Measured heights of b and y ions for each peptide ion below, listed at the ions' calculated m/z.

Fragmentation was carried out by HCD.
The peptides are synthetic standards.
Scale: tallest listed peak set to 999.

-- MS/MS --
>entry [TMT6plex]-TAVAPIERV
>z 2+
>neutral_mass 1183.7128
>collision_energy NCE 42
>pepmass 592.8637
mass/charge	RA	Ion
572.361	999	b4
501.323	509	b3
402.255	440	b2
274.187	270	y2
331.218	230	b1
684.404	160	y6
854.509	160	y8
782.497	140	b6
613.367	120	y5
783.472	110	y7
534.324	80	b8 2+
669.413	80	b5
911.540	80	b7
118.086	30	y1

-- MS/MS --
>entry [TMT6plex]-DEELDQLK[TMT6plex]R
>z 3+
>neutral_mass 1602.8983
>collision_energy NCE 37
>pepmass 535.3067
mass/charge	RA	Ion
387.263	999	y4 2+
831.393	529	b5
603.282	340	b3
715.401	210	b8 2+
175.119	200	y1
630.361	200	y8 2+
716.366	200	b4
501.319	140	y6 2+
474.240	120	b2
345.197	100	b1
565.840	70	y7 2+
959.452	70	b6
444.777	30	y5 2+
266.692	20	y2 2+
323.234	20	y3 2+
773.519	20	y4
888.546	20	y5
1072.536	20	b7

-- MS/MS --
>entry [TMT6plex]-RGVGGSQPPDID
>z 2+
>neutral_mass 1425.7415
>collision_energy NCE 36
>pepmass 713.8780
mass/charge	RA	Ion
590.817	999	b10 2+
556.261	480	y5
871.495	370	b7
436.251	180	b7 2+
484.777	170	b8 2+
647.359	120	b11 2+
459.209	60	y4
743.436	40	b6
533.304	30	b9 2+
1180.627	30	b10
386.271	20	b1
247.129	10	y2